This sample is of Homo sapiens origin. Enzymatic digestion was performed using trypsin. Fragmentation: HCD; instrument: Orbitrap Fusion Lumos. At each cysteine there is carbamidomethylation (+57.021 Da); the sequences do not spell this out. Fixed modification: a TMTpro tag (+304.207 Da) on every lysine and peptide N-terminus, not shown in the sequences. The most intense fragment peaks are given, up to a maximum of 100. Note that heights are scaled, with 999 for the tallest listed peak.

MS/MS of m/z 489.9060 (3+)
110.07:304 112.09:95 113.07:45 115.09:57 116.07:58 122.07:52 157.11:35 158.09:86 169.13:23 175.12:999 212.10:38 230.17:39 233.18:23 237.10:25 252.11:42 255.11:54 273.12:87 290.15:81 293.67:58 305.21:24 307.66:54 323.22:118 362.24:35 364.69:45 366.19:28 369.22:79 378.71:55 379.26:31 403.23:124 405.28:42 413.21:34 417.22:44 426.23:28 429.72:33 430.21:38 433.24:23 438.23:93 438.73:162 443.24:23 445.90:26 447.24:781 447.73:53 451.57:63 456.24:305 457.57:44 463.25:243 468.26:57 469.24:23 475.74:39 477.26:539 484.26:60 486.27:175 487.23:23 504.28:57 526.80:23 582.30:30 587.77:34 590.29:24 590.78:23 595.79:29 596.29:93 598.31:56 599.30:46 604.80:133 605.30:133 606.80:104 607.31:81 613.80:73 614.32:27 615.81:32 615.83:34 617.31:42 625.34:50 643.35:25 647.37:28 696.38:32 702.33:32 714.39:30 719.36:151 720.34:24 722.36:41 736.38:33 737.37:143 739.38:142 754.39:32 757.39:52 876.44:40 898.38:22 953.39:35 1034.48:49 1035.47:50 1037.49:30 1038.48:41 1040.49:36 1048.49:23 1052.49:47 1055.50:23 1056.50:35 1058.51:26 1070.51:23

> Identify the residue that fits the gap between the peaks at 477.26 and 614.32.
Measured gap 137.06 versus residue mass 137.06: a match to histidine (H).

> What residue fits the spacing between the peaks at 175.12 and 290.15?
The step is 115.03; aspartate (D) has residue mass 115.03 and matches it.

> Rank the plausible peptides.
GDHNRT[+79.9663]LDR, very strong

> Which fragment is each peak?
{"immonium H": 110.07, "immonium R-17": 112.09, "y1-18": 157.11, "y1-17": 158.09, "y1": 175.12, "int. HN": 252.11, "y2-17": 273.12, "y2": 290.15, "whole tag": 305.21, "b3(2+)": 307.66, "b1": 362.24, "b4(2+)": 364.69, "y6-98(2+)": 378.71, "y3": 403.23, "y7-98(2+)": 447.24, "b2": 477.26, "b6-98(2+)": 484.26, "y4-98": 486.27, "b8-98(2+)": 598.31, "b3": 614.32}

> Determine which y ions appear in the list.
y1, y2 and y3.

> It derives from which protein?
Catenin delta-1 (CTNND1, O60716), residues 911 to 919.